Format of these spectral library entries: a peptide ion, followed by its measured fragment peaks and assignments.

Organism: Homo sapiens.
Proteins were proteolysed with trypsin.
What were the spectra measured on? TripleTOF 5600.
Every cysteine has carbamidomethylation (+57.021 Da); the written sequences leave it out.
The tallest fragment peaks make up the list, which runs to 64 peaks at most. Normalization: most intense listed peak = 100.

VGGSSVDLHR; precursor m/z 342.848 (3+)
    84.080 = 6
    86.095 = 9 <immonium L/I>
    129.098 = 6
    147.105 = 6
    157.092 = 9
    158.091 = 6 <y(1)-NH3>
    175.122 = 8 <y(1)>
    183.112 = 8
    184.069 = 7
    185.162 = 12
    186.098 = 6
    213.155 = 8
    240.148 = 8
    256.126 = 6
    270.645 = 12 <y(4)++>
    271.099 = 7
    272.167 = 7
    299.176 = 8
    302.155 = 7
    312.168 = 18
    312.186 = 8
    320.189 = 9
    325.152 = 8
    326.189 = 7
    330.177 = 7
    334.190 = 6
    363.694 = 11 <y(6)++>
    370.169 = 14 <b(5)-H2O>
    391.190 = 6
    395.207 = 7
    399.212 = 8
    407.213 = 14 <y(7)++>
    419.207 = 8
    425.252 = 16
    425.271 = 12
    426.230 = 6
    435.722 = 26 <y(8)++>
    435.738 = 14
    439.225 = 6
    441.212 = 14
    446.731 = 7
    455.238 = 17 <y(9)-H2O++>
    464.238 = 100 <y(9)++>
    464.254 = 18
    472.279 = 10
    473.261 = 6
    473.285 = 10
    494.265 = 7
    534.232 = 7
    535.222 = 6
    540.274 = 25
    540.291 = 86 <y(4)>
    586.354 = 6
    639.351 = 28 <y(5)>
    639.372 = 9
    726.367 = 12
    727.400 = 13
    813.420 = 7 <y(7)>
Reliability: 99%